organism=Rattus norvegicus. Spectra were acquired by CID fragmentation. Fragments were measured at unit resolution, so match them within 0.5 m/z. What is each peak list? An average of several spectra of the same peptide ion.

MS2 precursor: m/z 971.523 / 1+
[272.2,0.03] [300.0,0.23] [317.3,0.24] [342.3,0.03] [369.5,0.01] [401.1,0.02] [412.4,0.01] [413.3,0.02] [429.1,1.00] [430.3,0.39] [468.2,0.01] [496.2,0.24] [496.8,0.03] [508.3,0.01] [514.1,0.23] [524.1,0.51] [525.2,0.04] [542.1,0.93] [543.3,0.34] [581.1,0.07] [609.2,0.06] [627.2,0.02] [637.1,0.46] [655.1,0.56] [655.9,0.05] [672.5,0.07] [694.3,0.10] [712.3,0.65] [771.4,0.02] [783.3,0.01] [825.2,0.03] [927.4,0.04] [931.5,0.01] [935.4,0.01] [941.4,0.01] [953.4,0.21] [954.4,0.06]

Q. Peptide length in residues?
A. Residue count: 9.

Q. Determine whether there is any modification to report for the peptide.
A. Yes, this peptide has cyclised carbamidomethylation on C1.

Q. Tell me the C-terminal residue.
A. Lysine [K].

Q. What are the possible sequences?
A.
#1 C[Pyro-carbamidomethyl]GVEIIGLK: firm, 99%

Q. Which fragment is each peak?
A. b(4) = 429.1; b(5) = 542.1; b(7) = 712.3; b(6) = 655.1; b(5)-H2O = 524.1; b(6)-H2O = 637.1; y(3) = 317.3; b(3) = 300.0; a(5) = 514.1; parent-H2O = 953.4; b(7)-H2O = 694.3; b(6) M+1 = 655.9; b(5)-H2O M+1 = 525.2; y(7) = 771.4

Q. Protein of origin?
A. Long-chain-fatty-acid--CoA ligase 1 (Acsl1, P18163), residues 242 to 250.

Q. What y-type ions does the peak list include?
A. y3 and y7.

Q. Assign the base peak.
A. At m/z 429.1 the ion is b(4), which denotes the first 4 residues (CGVE), charge 1+.

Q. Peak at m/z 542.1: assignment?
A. m/z 542.1 is identified as b(5), representing the first 5 residues (CGVEI), charge 1+.